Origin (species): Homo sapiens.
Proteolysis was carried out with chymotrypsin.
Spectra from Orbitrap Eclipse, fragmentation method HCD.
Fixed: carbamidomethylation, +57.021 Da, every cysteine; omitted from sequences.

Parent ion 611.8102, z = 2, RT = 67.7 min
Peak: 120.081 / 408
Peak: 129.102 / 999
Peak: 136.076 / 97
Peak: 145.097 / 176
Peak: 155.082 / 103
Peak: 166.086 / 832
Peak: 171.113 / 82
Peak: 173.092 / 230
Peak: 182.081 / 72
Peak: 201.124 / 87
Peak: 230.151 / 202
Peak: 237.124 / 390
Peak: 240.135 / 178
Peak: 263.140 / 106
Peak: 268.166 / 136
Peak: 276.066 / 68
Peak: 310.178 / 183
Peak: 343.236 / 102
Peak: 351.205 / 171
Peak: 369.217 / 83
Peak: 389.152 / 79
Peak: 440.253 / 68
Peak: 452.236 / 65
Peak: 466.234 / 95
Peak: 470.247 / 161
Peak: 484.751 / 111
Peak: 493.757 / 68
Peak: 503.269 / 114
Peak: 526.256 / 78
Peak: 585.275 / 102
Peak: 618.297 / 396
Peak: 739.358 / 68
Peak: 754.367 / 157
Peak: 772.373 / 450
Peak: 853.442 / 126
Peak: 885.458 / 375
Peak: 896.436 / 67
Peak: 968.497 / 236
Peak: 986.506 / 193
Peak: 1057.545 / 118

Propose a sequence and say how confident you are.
{"TKICDPGLTAF": "99%"}

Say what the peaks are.
y1 at 166.09 | b7 at 772.37 | F immonium at 120.08 | b5 at 618.30 | y2 at 237.12 | b8 at 885.46 | b9-H2O at 968.50 | int(TA) at 173.09 | b2 at 230.15 | b9 at 986.51 | int(TA-CO) at 145.10 | b7-H2O at 754.37 | int(PGL) at 268.17 | b10 at 1057.55 | b4 at 503.27 | b9-H2O++ at 484.75 | int(PG) at 155.08 | b3 at 343.24 | int(PGLT) at 369.22 | int(GL) at 171.11 | int(ICD) at 389.15 | int(PGLTA) at 440.25 | int(CD) at 276.07 | b9++ at 493.76

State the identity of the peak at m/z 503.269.
For m/z 503.269, the assignment is b4: the first 4 residues (TKIC), charge 1+.

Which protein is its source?
Calcium/calmodulin-dependent protein kinase type II subunit delta (CAMK2D, Q13557), residues 370 to 380.